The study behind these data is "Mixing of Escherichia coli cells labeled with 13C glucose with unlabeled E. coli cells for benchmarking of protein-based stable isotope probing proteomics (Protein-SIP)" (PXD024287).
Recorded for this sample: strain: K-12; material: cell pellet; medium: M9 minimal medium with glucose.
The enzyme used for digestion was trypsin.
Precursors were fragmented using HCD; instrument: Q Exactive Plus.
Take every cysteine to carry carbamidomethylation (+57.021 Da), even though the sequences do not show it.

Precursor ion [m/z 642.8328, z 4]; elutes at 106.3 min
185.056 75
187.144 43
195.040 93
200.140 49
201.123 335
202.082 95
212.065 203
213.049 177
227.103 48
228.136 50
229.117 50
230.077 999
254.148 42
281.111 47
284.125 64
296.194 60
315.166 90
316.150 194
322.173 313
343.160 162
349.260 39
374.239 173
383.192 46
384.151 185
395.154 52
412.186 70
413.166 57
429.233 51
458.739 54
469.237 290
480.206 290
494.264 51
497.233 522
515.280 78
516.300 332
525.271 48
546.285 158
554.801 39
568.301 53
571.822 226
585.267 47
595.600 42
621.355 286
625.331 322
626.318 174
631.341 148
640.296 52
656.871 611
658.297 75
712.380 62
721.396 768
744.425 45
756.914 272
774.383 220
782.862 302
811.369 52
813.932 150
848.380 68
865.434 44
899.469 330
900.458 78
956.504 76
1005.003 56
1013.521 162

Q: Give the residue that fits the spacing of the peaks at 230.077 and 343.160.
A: Observed 113.083, residue mass 113.084, matched to leucine or isoleucine (L/I).

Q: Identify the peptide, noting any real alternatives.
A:
1. DNISLDLGNNAEAVILREDMLPR, 0.99

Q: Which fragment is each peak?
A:
230.077	b2
721.396	y12++
656.871	y11++
201.123	IS internal
516.300	y4
899.469	y16++
621.355	y10++
756.914	y13++
571.822	y9++
212.065	b2-H2O
316.150	SLD internal
213.049	b2-NH3
1013.521	y18++
343.160	b3
813.932	y14++
202.082	a2
315.166	a3
515.280	y8++
658.297	b6
412.186	b4-H2O
712.380	y12-H2O++
413.166	b4-NH3
1005.003	y18-NH3++
458.739	y7++
640.296	b6-H2O
429.233	ISLD internal
229.117	LD internal
228.136	NI internal
200.140	NI-CO internal
525.271	b5-H2O